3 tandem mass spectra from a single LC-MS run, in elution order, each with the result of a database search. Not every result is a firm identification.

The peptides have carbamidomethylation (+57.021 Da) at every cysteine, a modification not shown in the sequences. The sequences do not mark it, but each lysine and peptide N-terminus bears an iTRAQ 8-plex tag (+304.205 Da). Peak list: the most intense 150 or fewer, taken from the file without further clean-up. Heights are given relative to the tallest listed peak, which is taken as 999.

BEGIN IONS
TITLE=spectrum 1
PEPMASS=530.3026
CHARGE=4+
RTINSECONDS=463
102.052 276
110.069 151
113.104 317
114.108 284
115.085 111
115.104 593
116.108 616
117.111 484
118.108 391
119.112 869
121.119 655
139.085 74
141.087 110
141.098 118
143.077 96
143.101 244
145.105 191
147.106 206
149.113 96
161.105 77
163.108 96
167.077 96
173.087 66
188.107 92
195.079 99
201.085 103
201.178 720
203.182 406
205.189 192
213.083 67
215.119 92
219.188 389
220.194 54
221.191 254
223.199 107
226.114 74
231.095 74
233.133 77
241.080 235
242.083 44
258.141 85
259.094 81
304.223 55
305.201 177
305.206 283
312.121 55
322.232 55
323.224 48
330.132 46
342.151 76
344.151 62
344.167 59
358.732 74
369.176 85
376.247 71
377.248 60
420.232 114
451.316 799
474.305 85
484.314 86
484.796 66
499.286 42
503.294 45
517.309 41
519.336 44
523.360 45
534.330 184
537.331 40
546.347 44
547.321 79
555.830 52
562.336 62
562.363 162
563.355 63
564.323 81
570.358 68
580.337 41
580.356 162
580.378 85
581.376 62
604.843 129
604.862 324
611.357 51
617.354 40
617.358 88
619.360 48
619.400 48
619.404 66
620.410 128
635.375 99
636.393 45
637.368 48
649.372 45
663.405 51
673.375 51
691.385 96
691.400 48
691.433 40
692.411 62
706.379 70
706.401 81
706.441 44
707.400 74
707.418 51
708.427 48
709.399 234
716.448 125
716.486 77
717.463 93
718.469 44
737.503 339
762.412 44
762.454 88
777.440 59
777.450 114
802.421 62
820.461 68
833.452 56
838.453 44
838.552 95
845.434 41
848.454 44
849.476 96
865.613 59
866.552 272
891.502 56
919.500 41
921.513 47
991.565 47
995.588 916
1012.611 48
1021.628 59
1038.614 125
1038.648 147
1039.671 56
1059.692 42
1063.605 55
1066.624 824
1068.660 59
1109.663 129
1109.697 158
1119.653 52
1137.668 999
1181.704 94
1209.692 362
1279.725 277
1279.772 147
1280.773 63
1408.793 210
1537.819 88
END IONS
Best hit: KEEAAAAEEEK as its M+1 isotope - very strong, 99%
Peak annotations: y1 (451.316) | y2 (580.356) | y3 (709.399) | y4 (838.453) | b1 (737.503) | b2 (866.552) | b3 (995.588) | b4 (1066.624) | b5 (1137.668) | b6++ (604.862) | b7 (1279.725) | b8 (1408.793) | b9 (1537.819) | y2-H2O (562.336) | y3-H2O (691.385) | b5-H2O (1119.653) | a2 (838.552) | a5 (1109.663) | reporter ion (113.104) | reporter ion (114.108) | reporter ion (115.104) | reporter ion (116.108) | reporter ion (117.111) | reporter ion (118.108) | reporter ion (119.112) | reporter ion (121.119)

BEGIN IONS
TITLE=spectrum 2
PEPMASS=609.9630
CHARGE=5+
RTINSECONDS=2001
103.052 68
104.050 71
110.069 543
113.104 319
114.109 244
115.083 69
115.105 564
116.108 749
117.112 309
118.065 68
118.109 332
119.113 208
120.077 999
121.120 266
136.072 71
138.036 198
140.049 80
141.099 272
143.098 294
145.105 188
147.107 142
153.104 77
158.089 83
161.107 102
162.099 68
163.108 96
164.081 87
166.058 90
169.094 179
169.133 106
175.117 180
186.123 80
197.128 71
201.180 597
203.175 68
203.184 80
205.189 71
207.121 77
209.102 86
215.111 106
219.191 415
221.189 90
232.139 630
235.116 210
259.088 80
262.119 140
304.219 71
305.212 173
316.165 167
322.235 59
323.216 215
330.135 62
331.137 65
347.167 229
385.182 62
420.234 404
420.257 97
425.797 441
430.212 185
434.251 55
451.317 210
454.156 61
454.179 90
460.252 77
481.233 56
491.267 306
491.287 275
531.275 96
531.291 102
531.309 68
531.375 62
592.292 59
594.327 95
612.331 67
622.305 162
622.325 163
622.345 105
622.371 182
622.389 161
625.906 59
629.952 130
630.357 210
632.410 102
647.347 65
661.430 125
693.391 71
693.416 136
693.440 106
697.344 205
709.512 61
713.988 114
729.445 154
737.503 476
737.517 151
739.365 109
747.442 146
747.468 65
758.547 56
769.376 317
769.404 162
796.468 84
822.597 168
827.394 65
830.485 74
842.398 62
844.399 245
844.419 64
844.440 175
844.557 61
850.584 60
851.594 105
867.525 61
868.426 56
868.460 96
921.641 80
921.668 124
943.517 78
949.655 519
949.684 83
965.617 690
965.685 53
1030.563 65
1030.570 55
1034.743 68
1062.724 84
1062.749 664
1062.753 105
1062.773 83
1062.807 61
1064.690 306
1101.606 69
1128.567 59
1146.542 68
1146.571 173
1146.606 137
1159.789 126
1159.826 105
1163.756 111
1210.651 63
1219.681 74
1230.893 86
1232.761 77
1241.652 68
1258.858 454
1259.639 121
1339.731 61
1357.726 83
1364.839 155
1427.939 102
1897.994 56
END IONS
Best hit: KLVLPVPAFNVIN(+0.98)GGSHAGNK - weak, 55% or KLVLPVPAFNVINGGSHAGNK as its M+1 isotope - very weak, 30%
Either deamidation, or the instrument picked a heavier isotope.
Peak annotations (best match): y1 (451.317) | y3 (622.389) | y4 (693.416) | y5 (830.485) | y9 (1146.571) | y10 (1259.639) | y18^5 (420.234) | b1 (737.517) | b2 (850.584) | b2++ (425.797) | b3 (949.655) | b4 (1062.749) | b5 (1159.789) | b6 (1258.858) | b8++ (713.988) | y9-H2O (1128.567) | y10-H2O (1241.652) | a1 (709.512) | a2 (822.597) | a3 (921.668) | int PAF (316.165) | imm H (110.069) | whole tag (305.212) | reporter ion (113.104) | reporter ion (114.109) | reporter ion (115.105) | reporter ion (116.108) | reporter ion (117.112) | reporter ion (118.109) | reporter ion (119.113) | reporter ion (121.120)

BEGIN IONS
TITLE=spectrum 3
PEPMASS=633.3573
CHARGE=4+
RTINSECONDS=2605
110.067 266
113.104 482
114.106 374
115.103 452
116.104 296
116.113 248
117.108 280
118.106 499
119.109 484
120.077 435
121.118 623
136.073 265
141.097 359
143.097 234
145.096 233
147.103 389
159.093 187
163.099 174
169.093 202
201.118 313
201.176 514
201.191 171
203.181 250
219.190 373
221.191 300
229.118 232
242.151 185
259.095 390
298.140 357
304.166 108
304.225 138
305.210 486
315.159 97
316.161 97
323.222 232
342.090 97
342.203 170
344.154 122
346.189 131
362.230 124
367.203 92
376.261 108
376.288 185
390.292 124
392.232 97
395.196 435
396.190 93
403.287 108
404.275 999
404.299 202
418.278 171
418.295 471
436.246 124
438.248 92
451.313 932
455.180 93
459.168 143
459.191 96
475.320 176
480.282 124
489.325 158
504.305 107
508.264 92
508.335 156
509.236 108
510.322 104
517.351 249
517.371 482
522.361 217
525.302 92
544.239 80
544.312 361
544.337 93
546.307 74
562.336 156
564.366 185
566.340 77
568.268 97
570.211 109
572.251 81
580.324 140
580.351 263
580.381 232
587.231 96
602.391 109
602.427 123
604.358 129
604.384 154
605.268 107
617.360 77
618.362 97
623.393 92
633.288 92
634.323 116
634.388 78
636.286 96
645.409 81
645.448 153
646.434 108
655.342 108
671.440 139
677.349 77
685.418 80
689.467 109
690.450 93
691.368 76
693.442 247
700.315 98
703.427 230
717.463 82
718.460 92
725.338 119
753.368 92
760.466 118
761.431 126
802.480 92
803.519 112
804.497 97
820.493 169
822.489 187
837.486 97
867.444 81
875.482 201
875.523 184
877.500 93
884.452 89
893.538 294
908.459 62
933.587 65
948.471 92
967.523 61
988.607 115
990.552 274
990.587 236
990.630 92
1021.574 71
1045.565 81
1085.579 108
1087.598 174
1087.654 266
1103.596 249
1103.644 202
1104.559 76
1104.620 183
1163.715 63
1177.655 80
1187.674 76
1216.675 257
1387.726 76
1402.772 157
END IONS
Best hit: VLQN(+0.98)DIDLLNPPAELEK - strong, 85% or VLQ(+0.98)NDIDLLNPPAELEK - very weak, 15%
Same sequence; the site is what is uncertain.
Peak annotations (best match): y1 (451.313) | y2 (580.351) | y3 (693.442) | y4 (822.489) | y5 (893.538) | y6 (990.587) | y7 (1087.654) | y7++ (544.312) | b1 (404.275) | b2 (517.371) | b4 (760.466) | b5 (875.482) | b7 (1103.596) | b8 (1216.675) | y5-H2O (875.523) | b7-H2O (1085.579) | a1 (376.288) | int PAE (298.140) | int IDL (342.203) | int PPAE (395.196) | reporter ion (113.104) | reporter ion (114.106) | reporter ion (115.103) | reporter ion (116.104) | reporter ion (116.113) | reporter ion (117.108) | reporter ion (118.106) | reporter ion (119.109) | reporter ion (121.118)

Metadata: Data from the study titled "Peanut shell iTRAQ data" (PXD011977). organism=Arachis hypogaea. Recorded for this sample: run type: fraction series; material: shell; extract: high-pH reversed-phase peptide fraction; itraq channels: mixed treatment conditions. The digestion used trypsin. MS instrument: TripleTOF 5600.